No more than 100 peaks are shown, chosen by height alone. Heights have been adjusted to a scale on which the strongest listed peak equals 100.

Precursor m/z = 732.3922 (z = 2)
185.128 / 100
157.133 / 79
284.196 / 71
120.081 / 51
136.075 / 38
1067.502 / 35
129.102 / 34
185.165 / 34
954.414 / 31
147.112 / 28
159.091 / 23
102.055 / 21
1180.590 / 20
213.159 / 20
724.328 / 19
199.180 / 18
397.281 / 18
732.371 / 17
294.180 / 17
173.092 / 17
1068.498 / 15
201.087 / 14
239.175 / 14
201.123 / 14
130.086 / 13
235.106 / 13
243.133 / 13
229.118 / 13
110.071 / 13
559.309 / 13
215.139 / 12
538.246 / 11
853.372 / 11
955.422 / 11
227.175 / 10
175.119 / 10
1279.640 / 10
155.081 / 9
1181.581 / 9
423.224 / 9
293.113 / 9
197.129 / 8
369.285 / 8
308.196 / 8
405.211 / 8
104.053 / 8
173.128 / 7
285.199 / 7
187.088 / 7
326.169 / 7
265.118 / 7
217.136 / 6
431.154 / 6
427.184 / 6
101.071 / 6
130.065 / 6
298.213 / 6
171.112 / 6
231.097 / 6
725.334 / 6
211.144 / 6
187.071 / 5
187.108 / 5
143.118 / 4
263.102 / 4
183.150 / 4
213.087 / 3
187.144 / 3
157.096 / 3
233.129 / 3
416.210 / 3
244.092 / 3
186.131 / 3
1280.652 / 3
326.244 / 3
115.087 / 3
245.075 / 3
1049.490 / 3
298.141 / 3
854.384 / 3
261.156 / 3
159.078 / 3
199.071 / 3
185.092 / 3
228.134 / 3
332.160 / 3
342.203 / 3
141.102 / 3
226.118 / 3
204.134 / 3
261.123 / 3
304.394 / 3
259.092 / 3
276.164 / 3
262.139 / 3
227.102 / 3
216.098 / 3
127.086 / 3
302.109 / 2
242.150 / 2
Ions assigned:
147.112: y1
294.180: y2
423.224: y3
538.246: y4
724.328: y5
853.372: y6
427.184: y6²⁺
954.414: y7
1067.502: y8
1180.590: y9
1279.640: y10
185.128: b2
284.196: b3
397.281: b4
129.102: y1-H2O
130.086: y1-NH3
405.211: y3-H2O
1049.490: y8-H2O
157.133: a2
369.285: a4
185.165: internal-IV-CO
187.144: internal-LT-CO
197.129: internal-LT-H2O
199.180: internal-IL-CO
213.087: internal-TE-H2O
213.159: internal-IV
215.139: internal-LT
227.175: internal-IL
231.097: internal-TE
245.075: internal-DE
326.244: internal-IVI
431.154: internal-EWD
102.055: Imm-E
120.081: Imm-F
159.091: Imm-W
186.131: b2+i
285.199: b3+i
725.334: y5+i
955.422: y7+i
1068.498: y8+i
1280.652: y10+i
Match: AIVILTEWDEFK
Match confidence: very strong
Error: -0.6 ppm; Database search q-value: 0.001; Peptide ends: one end was not made by the enzyme; Order taken from the database: A1-I2

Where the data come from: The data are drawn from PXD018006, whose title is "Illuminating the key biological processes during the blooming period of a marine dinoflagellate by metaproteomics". Derived from Prorocentrum donghaiense. Sample conditions: material: cells (field phytoplankton); setting: coastal sea, dinoflagellate bloom area; extract: tryptic peptides, high-pH reversed-phase fraction. The enzyme used for digestion was trypsin. The spectra come from Q Exactive HF, and fragmentation was by HCD.